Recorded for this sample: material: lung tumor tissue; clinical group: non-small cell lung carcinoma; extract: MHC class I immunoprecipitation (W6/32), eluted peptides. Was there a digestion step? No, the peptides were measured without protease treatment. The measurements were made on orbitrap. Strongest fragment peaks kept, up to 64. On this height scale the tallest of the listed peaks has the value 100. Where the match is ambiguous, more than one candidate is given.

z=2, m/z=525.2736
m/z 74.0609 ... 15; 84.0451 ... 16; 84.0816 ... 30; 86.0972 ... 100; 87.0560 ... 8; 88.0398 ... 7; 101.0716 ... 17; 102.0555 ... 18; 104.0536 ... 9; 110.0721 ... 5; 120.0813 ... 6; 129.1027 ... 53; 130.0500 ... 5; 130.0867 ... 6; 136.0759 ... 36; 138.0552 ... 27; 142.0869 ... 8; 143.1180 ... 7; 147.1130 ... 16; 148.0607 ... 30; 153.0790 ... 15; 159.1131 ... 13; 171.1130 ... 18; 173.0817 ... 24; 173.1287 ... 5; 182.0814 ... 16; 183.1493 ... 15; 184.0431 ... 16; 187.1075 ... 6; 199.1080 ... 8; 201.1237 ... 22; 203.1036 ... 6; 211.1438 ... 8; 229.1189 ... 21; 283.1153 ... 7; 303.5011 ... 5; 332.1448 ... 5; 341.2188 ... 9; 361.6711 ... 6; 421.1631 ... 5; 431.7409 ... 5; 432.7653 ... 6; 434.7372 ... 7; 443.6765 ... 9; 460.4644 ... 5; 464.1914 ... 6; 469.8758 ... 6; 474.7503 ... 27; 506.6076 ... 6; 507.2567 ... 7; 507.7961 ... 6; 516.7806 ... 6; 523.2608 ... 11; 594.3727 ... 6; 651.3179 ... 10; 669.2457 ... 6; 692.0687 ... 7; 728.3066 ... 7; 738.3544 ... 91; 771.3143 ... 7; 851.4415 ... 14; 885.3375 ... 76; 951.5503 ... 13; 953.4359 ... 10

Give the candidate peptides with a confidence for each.
TPLSQANRY - 99%

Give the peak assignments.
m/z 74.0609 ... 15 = a1; 84.0451 ... 16 = immonium Q-NH3; 84.0816 ... 30 = n/a; 86.0972 ... 100 = immonium L/I; 87.0560 ... 8 = immonium N; 88.0398 ... 7 = n/a; 101.0716 ... 17 = immonium Q; 102.0555 ... 18 = n/a; 104.0536 ... 9 = n/a; 110.0721 ... 5 = n/a; 120.0813 ... 6 = n/a; 129.1027 ... 53 = n/a; 130.0500 ... 5 = n/a; 130.0867 ... 6 = n/a; 136.0759 ... 36 = immonium Y; 138.0552 ... 27 = n/a; 142.0869 ... 8 = n/a; 143.1180 ... 7 = n/a; 147.1130 ... 16 = n/a; 148.0607 ... 30 = n/a; 153.0790 ... 15 = n/a; 159.1131 ... 13 = n/a; 171.1130 ... 18 = a2; 173.0817 ... 24 = n/a; 173.1287 ... 5 = n/a; 182.0814 ... 16 = y1; 183.1493 ... 15 = n/a; 184.0431 ... 16 = n/a; 187.1075 ... 6 = n/a; 199.1080 ... 8 = b2; 201.1237 ... 22 = n/a; 203.1036 ... 6 = n/a; 211.1438 ... 8 = n/a; 229.1189 ... 21 = n/a; 283.1153 ... 7 = n/a; 303.5011 ... 5 = n/a; 332.1448 ... 5 = n/a; 341.2188 ... 9 = n/a; 361.6711 ... 6 = n/a; 421.1631 ... 5 = n/a; 431.7409 ... 5 = n/a; 432.7653 ... 6 = n/a; 434.7372 ... 7 = b8²⁺; 443.6765 ... 9 = n/a; 460.4644 ... 5 = n/a; 464.1914 ... 6 = n/a; 469.8758 ... 6 = n/a; 474.7503 ... 27 = y8²⁺; 506.6076 ... 6 = n/a; 507.2567 ... 7 = n/a; 507.7961 ... 6 = n/a; 516.7806 ... 6 = n/a; 523.2608 ... 11 = y4; 594.3727 ... 6 = n/a; 651.3179 ... 10 = y5; 669.2457 ... 6 = n/a; 692.0687 ... 7 = n/a; 728.3066 ... 7 = n/a; 738.3544 ... 91 = y6; 771.3143 ... 7 = n/a; 851.4415 ... 14 = y7; 885.3375 ... 76 = n/a; 951.5503 ... 13 = n/a; 953.4359 ... 10 = n/a

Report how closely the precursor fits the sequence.
+2.4 ppm, based on a calculated m/z of 525.2724.

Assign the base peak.
Assignment for m/z 86.0972: immonium L/I, i.e. the immonium ion of leucine or isoleucine.

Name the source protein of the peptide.
Eukaryotic translation initiation factor 4E transporter (EIF4ENIF1, Q9NRA8), residues 769 to 777.

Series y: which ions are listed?
y1, y4, y5, y6, y7 and y8.